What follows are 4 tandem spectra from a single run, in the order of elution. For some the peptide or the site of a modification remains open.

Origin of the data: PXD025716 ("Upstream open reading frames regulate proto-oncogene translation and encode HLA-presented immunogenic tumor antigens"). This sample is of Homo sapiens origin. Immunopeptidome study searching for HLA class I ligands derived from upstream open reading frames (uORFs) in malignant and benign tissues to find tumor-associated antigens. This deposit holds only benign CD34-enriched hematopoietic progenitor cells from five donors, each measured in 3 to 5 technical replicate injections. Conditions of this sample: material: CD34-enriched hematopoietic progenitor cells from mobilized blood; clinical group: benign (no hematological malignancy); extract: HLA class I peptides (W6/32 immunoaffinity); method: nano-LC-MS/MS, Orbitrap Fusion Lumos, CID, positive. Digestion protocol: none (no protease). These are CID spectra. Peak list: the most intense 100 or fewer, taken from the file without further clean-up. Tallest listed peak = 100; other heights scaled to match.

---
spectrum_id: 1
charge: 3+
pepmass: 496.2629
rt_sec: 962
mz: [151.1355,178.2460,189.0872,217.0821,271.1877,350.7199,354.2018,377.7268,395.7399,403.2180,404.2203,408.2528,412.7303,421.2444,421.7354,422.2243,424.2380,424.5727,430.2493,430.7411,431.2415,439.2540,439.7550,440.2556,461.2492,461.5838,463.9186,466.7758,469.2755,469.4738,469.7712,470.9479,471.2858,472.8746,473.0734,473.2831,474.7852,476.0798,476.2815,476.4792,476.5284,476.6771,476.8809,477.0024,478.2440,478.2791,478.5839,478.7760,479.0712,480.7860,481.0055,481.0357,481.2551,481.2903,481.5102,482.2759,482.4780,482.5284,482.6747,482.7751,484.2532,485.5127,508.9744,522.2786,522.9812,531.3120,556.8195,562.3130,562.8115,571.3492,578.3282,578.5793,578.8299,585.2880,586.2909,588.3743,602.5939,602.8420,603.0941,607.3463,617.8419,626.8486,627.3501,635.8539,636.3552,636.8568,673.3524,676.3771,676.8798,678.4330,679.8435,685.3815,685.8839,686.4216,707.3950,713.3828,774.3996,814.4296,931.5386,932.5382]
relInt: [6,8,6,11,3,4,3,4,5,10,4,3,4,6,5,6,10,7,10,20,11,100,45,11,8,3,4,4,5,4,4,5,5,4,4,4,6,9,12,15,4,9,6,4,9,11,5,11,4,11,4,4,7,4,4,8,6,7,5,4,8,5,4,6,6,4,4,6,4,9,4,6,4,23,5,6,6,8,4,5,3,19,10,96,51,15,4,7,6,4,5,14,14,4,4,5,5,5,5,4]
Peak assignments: 422.2243 = y4 | 585.2880 = y5 +Y | 713.3828 = y6 +K | 814.4296 = y7 +T | 556.8195 = y10(2+) +KAV | 607.3463 = y11(2+) +T | 635.8539 = y12(2+) +G | 424.2380 = y12(3+) | 217.0821 = b2 +SE | 673.3524 = b7 | 774.3996 = b8 +T | 626.8486 = y12-H2O(2+) | 189.0872 = a2 | 424.5727 = y12(3+)+i | 586.2909 = y5+i | 627.3501 = y12-H2O(2+)+i | 636.3552 = y12(2+)+i | 636.8568 = y12(2+)+2i
Rank 1: SEGTKAVTKYTSSK
Estimated confidence: high
Modified residues: none | Elemental formula: C63H107N17O24 | Calculated monoisotopic mass: 1485.7675 Da | Error: -0.4 ppm | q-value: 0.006

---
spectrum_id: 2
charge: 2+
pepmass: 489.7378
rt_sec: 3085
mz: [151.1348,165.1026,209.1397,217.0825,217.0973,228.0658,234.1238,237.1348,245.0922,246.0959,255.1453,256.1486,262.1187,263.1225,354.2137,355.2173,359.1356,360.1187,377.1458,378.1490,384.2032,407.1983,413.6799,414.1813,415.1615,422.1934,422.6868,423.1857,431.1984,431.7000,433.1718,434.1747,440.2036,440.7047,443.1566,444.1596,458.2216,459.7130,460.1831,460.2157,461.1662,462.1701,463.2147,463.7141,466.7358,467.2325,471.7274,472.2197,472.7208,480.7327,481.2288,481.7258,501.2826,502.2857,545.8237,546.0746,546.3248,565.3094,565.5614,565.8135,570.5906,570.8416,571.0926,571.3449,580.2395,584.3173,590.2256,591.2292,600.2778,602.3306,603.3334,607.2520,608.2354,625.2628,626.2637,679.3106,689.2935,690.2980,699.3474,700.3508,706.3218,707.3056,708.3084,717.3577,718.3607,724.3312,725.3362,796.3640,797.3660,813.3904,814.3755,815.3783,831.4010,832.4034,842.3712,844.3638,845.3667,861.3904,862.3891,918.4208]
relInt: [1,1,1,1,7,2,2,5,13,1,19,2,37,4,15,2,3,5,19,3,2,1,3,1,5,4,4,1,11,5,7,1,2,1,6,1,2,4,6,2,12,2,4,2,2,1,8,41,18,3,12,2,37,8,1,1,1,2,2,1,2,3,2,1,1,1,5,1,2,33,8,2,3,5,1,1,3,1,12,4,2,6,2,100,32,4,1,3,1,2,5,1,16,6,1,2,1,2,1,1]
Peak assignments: 255.1453 = y2 +HV | 354.2137 = y3 +V | 501.2826 = y4 +F | 602.3306 = y5 +T | 717.3577 = y6 +D | 831.4010 = y7 +N | 262.1187 = b2 +FN | 377.1458 = b3 +D | 625.2628 = b5 +TF | 724.3312 = b6 +V | 861.3904 = b7 +H | 431.1984 = b7(2+) | 237.1348 = y2-H2O | 584.3173 = y5-H2O | 699.3474 = y6-H2O | 813.3904 = y7-H2O | 814.3755 = y7-NH3 | 407.1983 = y7-H2O(2+) | 245.0922 = b2-NH3 | 359.1356 = b3-H2O | 360.1187 = b3-NH3 | 460.1831 = b4-H2O | 461.1662 = b4-NH3 | 607.2520 = b5-H2O | 608.2354 = b5-NH3 | 706.3218 = b6-H2O | 707.3056 = b6-NH3 | 844.3638 = b7-NH3 | 422.1934 = b7-H2O(2+) | 422.6868 = b7-NH3(2+) | 234.1238 = a2 | 480.7327 = prec-H2O(2+) | 481.2288 = prec-NH3(2+) | 217.0825 = DT internal | 384.2032 = FVH internal | 246.0959 = b2-NH3+i | 256.1486 = y2+i | 263.1225 = b2+i | 355.2173 = y3+i | 378.1490 = b3+i | 423.1857 = b7-NH3(2+)+i | 431.7000 = b7(2+)+i | 462.1701 = b4-NH3+i | 481.7258 = prec-NH3(2+)+i | 502.2857 = y4+i | 603.3334 = y5+i | 626.2637 = b5+i | 700.3508 = y6-H2O+i | 708.3084 = b6-NH3+i | 718.3607 = y6+i | 725.3362 = b6+i | 815.3783 = y7-NH3+i | 832.4034 = y7+i | 845.3667 = b7-NH3+i | 862.3891 = b7+i
Rank 1: FNDTFVHV
Estimated confidence: high
Modified residues: none | Elemental formula: C46H63N11O13 | Calculated monoisotopic mass: 977.4607 Da | Error: +0.4 ppm | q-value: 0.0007

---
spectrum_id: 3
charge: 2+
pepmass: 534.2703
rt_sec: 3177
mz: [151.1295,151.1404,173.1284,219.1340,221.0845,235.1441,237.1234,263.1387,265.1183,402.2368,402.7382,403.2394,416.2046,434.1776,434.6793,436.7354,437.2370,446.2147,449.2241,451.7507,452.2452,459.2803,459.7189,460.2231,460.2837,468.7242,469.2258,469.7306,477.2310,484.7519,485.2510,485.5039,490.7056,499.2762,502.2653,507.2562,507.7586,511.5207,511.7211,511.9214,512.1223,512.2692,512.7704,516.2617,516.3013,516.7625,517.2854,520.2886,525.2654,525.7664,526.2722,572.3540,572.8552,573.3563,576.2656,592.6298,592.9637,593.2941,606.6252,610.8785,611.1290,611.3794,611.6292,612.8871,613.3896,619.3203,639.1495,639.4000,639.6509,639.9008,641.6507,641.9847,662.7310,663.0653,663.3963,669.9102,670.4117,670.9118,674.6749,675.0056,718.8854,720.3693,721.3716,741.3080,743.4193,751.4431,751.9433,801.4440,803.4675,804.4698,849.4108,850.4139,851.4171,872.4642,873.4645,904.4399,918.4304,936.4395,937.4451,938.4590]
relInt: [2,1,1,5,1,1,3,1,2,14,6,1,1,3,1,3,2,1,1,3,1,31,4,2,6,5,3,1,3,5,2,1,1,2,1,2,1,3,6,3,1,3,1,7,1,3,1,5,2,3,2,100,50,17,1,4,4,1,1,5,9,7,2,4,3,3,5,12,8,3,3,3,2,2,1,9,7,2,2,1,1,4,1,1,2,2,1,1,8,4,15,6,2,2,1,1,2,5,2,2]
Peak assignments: 219.1340 = y2 +SL | 449.2241 = y4 +TE | 619.3203 = b5 | 720.3693 = b6 +T | 849.4108 = b7 +E | 936.4395 = b8 +S | 468.7242 = b8(2+) | 416.2046 = b7-H2O(2+) | 918.4304 = b8-H2O | 459.7189 = b8-H2O(2+) | 525.2654 = prec-H2O(2+) | 460.2231 = b8-H2O(2+)+i | 469.2258 = b8(2+)+i | 469.7306 = b8(2+)+2i | 721.3716 = b6+i | 850.4139 = b7+i | 851.4171 = b7+2i | 937.4451 = b8+i
Rank 1: RLSDFTESL
Estimated confidence: low

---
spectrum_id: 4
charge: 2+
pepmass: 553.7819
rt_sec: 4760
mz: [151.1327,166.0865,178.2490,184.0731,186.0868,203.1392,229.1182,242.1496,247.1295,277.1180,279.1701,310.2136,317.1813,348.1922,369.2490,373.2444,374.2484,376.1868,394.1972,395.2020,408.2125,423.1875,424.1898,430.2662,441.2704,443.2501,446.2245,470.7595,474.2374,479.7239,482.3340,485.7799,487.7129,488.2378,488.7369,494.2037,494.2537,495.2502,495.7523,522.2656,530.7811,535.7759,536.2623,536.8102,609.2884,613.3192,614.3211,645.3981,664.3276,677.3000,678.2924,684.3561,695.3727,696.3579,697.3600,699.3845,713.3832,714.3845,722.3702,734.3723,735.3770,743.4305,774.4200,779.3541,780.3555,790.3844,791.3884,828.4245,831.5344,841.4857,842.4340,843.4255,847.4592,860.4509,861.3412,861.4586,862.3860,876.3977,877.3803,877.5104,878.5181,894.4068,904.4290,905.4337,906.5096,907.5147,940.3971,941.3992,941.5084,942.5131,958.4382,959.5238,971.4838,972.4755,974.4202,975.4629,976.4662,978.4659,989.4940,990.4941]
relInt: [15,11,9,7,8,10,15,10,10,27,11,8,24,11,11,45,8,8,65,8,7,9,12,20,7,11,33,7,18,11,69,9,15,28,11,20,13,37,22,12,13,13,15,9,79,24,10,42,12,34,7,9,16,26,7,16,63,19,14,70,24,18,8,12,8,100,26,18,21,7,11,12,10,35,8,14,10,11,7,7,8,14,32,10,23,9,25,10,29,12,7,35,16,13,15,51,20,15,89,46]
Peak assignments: 203.1392 = y2 +AL | 373.2444 = y4 +LG | 430.2662 = y5 +G | 847.4592 = y9 | 677.3000 = b6 | 904.4290 = b9 +GLG | 975.4629 = b10 +A | 488.2378 = b10(2+) | 242.1496 = y3-H2O | 958.4382 = b10-NH3 | 479.7239 = b10-NH3(2+) | 374.2484 = y4+i | 488.7369 = b10(2+)+i | 905.4337 = b9+i | 976.4662 = b10+i
Rank 1: CRRCSAGLGAL
Estimated confidence: low